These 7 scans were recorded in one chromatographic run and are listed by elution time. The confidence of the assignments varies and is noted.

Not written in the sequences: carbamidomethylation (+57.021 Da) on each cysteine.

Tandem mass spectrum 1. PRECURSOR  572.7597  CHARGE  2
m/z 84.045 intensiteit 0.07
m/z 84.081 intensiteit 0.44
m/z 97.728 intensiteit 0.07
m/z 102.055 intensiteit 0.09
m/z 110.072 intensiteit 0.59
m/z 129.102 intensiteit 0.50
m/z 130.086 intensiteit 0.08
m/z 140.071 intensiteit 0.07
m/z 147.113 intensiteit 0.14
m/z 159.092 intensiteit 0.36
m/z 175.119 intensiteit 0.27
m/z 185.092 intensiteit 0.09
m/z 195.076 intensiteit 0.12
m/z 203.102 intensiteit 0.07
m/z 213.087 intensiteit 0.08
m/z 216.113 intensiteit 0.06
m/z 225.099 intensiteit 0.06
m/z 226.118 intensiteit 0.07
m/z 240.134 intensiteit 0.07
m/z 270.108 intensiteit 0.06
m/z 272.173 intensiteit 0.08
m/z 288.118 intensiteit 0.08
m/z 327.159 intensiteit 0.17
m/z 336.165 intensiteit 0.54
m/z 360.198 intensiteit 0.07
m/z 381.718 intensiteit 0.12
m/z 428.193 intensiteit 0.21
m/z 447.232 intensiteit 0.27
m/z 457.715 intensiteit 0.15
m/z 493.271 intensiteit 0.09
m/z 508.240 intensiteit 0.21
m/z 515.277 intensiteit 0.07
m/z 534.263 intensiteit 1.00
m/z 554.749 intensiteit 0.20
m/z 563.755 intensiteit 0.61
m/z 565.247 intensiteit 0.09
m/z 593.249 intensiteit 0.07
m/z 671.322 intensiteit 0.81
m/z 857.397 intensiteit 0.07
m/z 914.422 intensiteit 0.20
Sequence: ETGWHSSGQR
Assignment confidence: 0.99
Calculated monoisotopic mass: 1143.5057 Da
Fragment annotation:
84.045: immonium E-18
102.055: a1
110.072: immonium H
159.092: immonium W
175.119: y1
203.102: a2
213.087: b2-18
225.099: HS internal
270.108: b3-18
288.118: b3
327.159: y6-18^2
336.165: y6^2
360.198: y3
447.232: y4
457.715: y8^2
508.240: y9^2
534.263: y5
563.755: parent-18^2
593.249: b5-18
671.322: y6
857.397: y7
914.422: y8

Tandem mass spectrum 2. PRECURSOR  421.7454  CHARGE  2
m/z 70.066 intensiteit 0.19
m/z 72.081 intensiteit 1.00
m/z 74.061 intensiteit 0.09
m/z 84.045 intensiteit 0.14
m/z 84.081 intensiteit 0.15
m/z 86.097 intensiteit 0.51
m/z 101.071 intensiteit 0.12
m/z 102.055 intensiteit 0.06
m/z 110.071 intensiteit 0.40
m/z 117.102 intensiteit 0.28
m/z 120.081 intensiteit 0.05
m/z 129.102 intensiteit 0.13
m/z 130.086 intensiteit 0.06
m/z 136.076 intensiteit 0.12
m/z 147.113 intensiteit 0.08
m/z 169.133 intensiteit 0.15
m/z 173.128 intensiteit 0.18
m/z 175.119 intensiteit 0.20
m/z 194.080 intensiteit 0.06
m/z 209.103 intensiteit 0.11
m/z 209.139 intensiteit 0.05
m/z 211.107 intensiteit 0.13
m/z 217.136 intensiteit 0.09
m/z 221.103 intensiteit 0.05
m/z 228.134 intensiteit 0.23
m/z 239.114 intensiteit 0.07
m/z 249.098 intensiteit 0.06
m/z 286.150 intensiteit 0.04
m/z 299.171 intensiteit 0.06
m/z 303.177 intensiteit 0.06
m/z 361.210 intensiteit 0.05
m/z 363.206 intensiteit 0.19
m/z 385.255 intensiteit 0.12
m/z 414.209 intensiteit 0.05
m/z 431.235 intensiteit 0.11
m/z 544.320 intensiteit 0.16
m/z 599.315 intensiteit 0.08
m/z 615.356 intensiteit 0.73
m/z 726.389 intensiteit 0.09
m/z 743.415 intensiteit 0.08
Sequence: VQALQQR
Assignment confidence: 0.99
Calculated monoisotopic mass: 841.4770 Da
Fragment annotation:
72.081: immonium V
84.045: immonium Q-17
86.097: immonium L/I
101.071: immonium Q
175.119: y1
211.107: b2-17
228.134: b2
286.150: y2-17
299.171: b3
303.177: y2
414.209: y3-17
431.235: y3
544.320: y4
615.356: y5
726.389: y6-17
743.415: y6

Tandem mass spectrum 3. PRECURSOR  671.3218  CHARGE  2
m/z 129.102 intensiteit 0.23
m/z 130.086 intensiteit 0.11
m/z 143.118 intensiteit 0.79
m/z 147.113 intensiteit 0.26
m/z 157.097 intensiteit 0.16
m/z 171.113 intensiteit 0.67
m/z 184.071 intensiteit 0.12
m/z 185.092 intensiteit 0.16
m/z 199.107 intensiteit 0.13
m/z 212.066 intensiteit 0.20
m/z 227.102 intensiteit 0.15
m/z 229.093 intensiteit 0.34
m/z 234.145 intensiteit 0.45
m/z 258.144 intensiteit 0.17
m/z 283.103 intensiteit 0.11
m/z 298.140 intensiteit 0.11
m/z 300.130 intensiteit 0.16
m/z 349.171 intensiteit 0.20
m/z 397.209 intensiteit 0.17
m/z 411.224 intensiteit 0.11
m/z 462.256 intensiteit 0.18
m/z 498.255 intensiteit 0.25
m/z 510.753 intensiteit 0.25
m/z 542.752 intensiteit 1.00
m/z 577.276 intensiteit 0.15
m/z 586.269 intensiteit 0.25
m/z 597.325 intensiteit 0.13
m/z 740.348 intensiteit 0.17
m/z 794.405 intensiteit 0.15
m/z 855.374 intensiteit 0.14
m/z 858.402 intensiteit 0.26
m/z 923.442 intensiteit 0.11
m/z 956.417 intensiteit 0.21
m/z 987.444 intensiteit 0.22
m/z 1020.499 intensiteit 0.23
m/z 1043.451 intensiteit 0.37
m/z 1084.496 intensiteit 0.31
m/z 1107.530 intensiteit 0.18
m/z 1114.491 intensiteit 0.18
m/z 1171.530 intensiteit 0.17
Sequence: AVSPENM[Oxidation]VTYSK
Assignment confidence: 0.99
Calculated monoisotopic mass: 1340.6282 Da
Fragment annotation:
129.102: y1-18
130.086: y1-17
143.118: a2
147.113: y1
157.097: SP-28 internal
171.113: b2
185.092: SP internal
199.107: PE-28 internal
227.102: PE internal
234.145: y2
258.144: b3
397.209: y3
498.255: y4
510.753: y9-64^2
542.752: y9^2
586.269: y10^2
597.325: y5
794.405: y7-64
858.402: y7
923.442: y8-64
987.444: y8
1020.499: y9-64
1084.496: y9
1107.530: y10-64
1171.530: y10
Likely co-fragmented peptide: NNASTDYDLSDK [z=2] - b2 229.093, b3 300.130, y3 349.171, y4 462.256, y6 740.348, y7 855.374, y8 956.417, y9 1043.451, y10 1114.491

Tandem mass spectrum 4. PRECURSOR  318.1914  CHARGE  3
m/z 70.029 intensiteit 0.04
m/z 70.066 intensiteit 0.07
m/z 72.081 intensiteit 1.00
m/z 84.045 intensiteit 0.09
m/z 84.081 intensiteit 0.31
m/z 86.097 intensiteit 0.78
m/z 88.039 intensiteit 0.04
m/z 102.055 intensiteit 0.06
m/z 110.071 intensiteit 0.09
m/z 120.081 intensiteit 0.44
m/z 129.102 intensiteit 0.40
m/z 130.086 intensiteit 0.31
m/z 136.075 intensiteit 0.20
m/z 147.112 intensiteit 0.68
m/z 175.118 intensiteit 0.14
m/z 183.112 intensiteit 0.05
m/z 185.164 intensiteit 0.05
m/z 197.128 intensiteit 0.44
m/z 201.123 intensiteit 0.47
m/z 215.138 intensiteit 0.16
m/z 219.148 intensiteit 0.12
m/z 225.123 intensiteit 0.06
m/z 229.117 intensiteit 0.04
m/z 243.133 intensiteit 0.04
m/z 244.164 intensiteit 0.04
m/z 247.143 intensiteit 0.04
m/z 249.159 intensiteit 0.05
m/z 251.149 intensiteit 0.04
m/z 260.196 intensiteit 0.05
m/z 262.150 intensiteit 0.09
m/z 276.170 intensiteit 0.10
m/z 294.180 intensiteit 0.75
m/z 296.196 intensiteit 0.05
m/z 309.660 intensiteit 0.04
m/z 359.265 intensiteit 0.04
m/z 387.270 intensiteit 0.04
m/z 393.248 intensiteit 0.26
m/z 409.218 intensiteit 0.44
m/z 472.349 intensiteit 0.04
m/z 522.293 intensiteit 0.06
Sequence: NGLILHTGK
Assignment confidence: 0.55
Fragment annotation:
84.081: immonium K-17
86.097: immonium L/I
110.071: immonium H
129.102: y1-18
130.086: y1-17
147.112: y1
409.218: LHTG internal

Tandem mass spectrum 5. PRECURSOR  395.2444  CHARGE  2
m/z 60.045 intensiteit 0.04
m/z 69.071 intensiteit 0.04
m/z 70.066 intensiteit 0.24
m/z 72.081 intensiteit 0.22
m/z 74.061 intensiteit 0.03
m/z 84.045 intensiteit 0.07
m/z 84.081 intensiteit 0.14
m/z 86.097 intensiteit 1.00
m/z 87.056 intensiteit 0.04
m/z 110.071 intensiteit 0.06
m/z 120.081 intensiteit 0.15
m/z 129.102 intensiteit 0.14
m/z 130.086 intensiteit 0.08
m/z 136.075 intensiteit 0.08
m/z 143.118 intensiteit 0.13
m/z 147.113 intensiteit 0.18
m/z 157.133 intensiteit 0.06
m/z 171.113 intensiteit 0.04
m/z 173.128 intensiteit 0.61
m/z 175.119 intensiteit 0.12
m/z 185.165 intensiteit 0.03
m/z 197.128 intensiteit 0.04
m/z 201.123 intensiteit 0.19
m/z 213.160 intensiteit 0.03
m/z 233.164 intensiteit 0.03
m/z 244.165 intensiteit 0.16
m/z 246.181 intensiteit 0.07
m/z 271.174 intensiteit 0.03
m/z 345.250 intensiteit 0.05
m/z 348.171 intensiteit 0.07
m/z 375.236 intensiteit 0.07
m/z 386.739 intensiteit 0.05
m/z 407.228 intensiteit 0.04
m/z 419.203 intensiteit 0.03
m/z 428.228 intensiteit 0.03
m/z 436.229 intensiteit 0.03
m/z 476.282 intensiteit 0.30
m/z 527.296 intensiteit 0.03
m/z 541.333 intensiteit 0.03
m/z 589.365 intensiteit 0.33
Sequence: SLITSIR
Assignment confidence: 0.80
Runners-up: SILTISR, probability 0.10
More than one sequence is compatible with the scan.
Fragment annotation for the first candidate:
60.045: a1
74.061: immonium T
86.097: immonium L/I
173.128: a2
175.119: y1
201.123: b2
271.174: y2-17
375.236: y3
476.282: y4
589.365: y5

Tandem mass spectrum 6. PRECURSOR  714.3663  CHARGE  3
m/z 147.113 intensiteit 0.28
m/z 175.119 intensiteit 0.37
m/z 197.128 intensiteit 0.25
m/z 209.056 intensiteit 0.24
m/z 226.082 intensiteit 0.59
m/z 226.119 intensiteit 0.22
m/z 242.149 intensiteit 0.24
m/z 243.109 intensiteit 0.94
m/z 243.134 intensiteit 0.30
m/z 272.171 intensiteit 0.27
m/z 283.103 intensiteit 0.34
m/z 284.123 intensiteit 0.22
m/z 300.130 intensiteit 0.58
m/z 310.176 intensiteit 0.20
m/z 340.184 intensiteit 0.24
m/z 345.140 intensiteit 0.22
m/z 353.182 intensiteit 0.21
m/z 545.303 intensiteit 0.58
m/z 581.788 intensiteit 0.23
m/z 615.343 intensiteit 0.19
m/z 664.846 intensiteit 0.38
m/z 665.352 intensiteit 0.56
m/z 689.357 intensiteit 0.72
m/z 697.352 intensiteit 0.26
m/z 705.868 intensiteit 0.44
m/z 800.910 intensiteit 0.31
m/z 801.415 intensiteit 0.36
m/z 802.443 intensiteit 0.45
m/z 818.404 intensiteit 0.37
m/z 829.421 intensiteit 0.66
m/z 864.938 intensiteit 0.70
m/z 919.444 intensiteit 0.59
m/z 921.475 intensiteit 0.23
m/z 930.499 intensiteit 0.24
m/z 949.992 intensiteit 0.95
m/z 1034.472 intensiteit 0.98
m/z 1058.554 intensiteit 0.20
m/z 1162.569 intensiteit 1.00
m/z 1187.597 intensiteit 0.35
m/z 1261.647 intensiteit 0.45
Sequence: NQGLAGPELVKDTGTDTTAPR
Assignment confidence: 0.99
Calculated monoisotopic mass: 2140.0760 Da
Fragment annotation:
175.119: y1
226.082: b2-17
226.119: AGP internal
242.149: GLA internal
243.109: b2
243.134: EL internal
272.171: y2
283.103: b3-17
284.123: GPE internal
300.130: b3
340.184: PEL internal
545.303: y5
581.788: y11^2
800.910: y15^2
801.415: y15^2+i
818.404: y8
829.421: y16^2
864.938: y17^2
919.444: y9
921.475: y18^2
949.992: y19^2
1034.472: y10
1162.569: y11
1261.647: y12

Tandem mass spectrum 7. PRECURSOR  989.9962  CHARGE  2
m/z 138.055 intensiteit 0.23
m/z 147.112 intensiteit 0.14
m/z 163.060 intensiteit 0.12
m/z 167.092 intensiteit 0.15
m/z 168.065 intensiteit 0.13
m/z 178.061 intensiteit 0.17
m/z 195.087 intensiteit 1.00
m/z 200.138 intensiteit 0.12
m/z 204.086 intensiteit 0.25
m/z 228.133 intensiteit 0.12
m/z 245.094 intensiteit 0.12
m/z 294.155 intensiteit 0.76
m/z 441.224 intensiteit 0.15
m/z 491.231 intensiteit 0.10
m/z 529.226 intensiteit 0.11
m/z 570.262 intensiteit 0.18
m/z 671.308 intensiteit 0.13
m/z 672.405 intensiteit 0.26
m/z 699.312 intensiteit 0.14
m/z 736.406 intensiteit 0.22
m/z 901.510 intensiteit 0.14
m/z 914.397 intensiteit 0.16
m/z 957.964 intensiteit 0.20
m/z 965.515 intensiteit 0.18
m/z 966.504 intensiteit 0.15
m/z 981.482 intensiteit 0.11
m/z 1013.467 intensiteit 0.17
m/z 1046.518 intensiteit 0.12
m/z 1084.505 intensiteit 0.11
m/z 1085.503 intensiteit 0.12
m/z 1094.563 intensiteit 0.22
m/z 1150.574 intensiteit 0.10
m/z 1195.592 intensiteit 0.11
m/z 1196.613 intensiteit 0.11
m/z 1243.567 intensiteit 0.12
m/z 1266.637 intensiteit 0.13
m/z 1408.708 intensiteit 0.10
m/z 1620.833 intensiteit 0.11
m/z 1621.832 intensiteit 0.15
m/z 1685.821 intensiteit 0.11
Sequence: LPSSGEAAATPTMSMTVVTK
Assignment confidence: 0.90
Calculated monoisotopic mass: 1977.9751 Da
Fragment annotation:
147.112: y1
981.482: parent-17^2
1195.592: y11
1266.637: y12
1408.708: y14
Likely co-fragmented peptide: GHVFEESQVAGTPM[Oxidation]FVVK [z=2] - b2 195.087, b3 294.155, b4 441.224, b5 570.262, y6 736.406, b8 914.397, b9 1013.467, b10 1084.505

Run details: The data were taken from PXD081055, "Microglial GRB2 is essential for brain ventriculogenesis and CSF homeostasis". The material is from Mus musculus. Experimental condition: material: whole brain; genotype: microglia-specific Grb2 knockout (Cx3cr1-Cre Grb2 fl/fl); health: hydrocephalus. Proteins were subjected to digestion with trypsin. Tandem mass spectra were obtained on Q Exactive Plus by means of HCD fragmentation.